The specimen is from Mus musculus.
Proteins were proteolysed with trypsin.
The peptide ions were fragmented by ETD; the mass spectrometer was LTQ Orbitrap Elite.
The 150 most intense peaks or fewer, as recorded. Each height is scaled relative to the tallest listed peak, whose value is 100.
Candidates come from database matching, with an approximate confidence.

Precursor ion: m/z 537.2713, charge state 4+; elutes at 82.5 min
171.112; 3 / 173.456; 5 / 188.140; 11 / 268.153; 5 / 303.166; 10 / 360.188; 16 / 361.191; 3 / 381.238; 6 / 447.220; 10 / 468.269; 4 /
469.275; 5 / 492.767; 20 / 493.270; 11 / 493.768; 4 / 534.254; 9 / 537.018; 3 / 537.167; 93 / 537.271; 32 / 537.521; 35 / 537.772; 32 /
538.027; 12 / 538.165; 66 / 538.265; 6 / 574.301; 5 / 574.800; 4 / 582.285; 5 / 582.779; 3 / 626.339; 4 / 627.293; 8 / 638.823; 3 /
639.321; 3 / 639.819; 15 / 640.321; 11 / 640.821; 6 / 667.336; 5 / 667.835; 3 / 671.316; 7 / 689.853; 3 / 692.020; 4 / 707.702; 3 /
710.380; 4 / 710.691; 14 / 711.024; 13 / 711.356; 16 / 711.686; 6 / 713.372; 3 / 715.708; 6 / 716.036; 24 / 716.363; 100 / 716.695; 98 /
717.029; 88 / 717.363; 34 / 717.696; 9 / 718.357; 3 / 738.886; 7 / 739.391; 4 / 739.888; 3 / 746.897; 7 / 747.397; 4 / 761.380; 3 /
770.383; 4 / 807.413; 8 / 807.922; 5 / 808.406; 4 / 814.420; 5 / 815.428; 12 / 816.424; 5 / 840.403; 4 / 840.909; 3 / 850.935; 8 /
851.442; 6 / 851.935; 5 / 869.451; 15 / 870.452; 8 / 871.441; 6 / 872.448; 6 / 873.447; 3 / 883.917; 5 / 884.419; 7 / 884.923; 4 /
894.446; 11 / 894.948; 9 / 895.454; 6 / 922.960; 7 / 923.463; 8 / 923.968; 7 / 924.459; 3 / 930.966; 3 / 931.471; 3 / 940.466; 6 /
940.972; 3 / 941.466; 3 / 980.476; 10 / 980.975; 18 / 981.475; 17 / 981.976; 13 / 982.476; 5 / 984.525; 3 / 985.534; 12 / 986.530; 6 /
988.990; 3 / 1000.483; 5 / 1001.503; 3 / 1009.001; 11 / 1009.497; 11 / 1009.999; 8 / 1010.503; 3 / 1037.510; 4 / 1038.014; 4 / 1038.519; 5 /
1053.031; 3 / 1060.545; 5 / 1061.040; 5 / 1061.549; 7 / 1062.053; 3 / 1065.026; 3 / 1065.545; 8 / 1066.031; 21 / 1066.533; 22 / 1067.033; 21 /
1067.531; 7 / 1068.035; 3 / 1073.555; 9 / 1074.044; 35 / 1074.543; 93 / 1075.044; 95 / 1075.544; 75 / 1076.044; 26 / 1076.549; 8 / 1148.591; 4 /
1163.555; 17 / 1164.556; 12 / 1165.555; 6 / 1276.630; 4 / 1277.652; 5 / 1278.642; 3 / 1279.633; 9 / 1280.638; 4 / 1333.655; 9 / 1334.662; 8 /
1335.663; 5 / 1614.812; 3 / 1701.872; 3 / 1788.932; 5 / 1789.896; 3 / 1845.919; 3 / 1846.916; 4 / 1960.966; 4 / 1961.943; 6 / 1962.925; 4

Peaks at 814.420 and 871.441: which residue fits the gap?
The interval measures 57.021 and matches glycine (G), residue mass 57.021.

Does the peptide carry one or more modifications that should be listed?
Modifications to report: none.

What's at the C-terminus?
That is lysine (K).

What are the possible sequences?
{"GLDGSSHVVMYLGTSTGSLHK": "99%"}

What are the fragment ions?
[(268.153, "z2"), (381.238, "z3"), (468.269, "z4"), (626.339, "z6"), (814.420, "z8"), (871.441, "z9"), (984.525, "z10"), (492.767, "z10^2"), (574.301, "z11^2"), (639.819, "z12^2"), (738.886, "z14^2"), (807.413, "z15^2"), (850.935, "z16^2"), (894.446, "z17^2"), (922.960, "z18^2"), (980.476, "z19^2"), (188.140, "c2"), (303.166, "c3"), (360.188, "c4"), (447.220, "c5"), (534.254, "c6"), (671.316, "c7"), (770.383, "c8"), (869.451, "c9"), (1000.483, "c10"), (1163.555, "c11"), (582.285, "c11^2"), (1276.630, "c12"), (638.823, "c12^2"), (1333.655, "c13"), (667.336, "c13^2"), (761.380, "c15^2"), (840.403, "c17^2"), (883.917, "c18^2"), (940.466, "c19^2"), (1009.001, "c20^2"), (469.275, "z4+1"), (815.428, "z8+1"), (872.448, "z9+1"), (985.534, "z10+1"), (1148.591, "z11+1"), (1279.633, "z12+1"), (1701.872, "z16+1"), (1845.919, "z18+1"), (537.271, "precursor^4"), (361.191, "c4+i"), (493.270, "z10^2+i"), (493.768, "z10^2+2i"), (537.521, "precursor^4+i"), (537.772, "precursor^4+2i"), (538.027, "precursor^4+3i"), (574.800, "z11^2+i"), (639.321, "c12^2+i"), (640.321, "z12^2+i"), (640.821, "z12^2+2i"), (667.835, "c13^2+i"), (739.391, "z14^2+i"), (739.888, "z14^2+2i"), (807.922, "z15^2+i"), (816.424, "z8+1+i"), (840.909, "c17^2+i"), (851.442, "z16^2+i"), (870.452, "c9+i"), (873.447, "z9+1+i"), (884.419, "c18^2+i"), (884.923, "c18^2+2i"), (894.948, "z17^2+i"), (895.454, "z17^2+2i"), (923.463, "z18^2+i"), (923.968, "z18^2+2i"), (940.972, "c19^2+i"), (941.466, "c19^2+2i"), (980.975, "z19^2+i"), (981.475, "z19^2+2i"), (981.976, "z19^2+3i"), (986.530, "z10+1+i"), (1009.497, "c20^2+i"), (1009.999, "c20^2+2i"), (1010.503, "c20^2+3i"), (1164.556, "c11+i"), (1165.555, "c11+2i"), (1280.638, "z12+1+i"), (1334.662, "c13+i"), (1335.663, "c13+2i"), (1846.916, "z18+1+i")]

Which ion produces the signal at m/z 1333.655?
m/z: 1333.655 | Ion: c13 | Description: the first 13 residues (GLDGSSHVVMYLG), charge 1+